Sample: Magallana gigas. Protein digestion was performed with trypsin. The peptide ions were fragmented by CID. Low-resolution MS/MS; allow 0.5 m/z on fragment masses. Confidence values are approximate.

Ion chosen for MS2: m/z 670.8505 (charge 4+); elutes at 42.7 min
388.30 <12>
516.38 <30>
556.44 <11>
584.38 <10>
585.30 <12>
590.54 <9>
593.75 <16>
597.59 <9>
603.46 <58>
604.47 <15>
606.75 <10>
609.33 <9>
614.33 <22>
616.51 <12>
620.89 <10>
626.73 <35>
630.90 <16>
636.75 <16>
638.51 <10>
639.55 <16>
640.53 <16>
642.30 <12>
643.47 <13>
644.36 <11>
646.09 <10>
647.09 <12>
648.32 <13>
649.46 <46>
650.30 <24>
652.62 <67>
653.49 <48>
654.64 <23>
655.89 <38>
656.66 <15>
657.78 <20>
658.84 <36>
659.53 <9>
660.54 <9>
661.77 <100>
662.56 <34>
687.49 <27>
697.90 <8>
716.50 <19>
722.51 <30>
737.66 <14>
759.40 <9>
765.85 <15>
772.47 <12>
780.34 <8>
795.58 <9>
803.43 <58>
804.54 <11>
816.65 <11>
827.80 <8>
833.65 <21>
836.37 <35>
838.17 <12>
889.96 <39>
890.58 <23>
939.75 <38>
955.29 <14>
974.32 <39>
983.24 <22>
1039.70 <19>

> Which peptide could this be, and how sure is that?
SKIDQTVSM[Oxidation]NSNSEKIVSISQNVR (0.99)

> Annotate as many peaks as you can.
m/z 388.30: y_3
m/z 516.38: y_4
m/z 603.46: y_5
m/z 716.50: y_6
m/z 803.43: y_7
m/z 737.66: y_13^2+
m/z 838.17: y_15^2+
m/z 955.29: y_17^2+
m/z 772.47: b_7
m/z 661.77: b_12^2+
m/z 833.65: b_15^2+
m/z 889.96: b_16^2+
m/z 939.75: b_17^2+
m/z 626.73: b_17^3+
m/z 983.24: b_18^2+
m/z 655.89: b_18^3+
m/z 1039.70: b_19^2+
m/z 836.37: b_23^3+
m/z 652.62: b_12-H2O^2+
m/z 804.54: y_7 isotope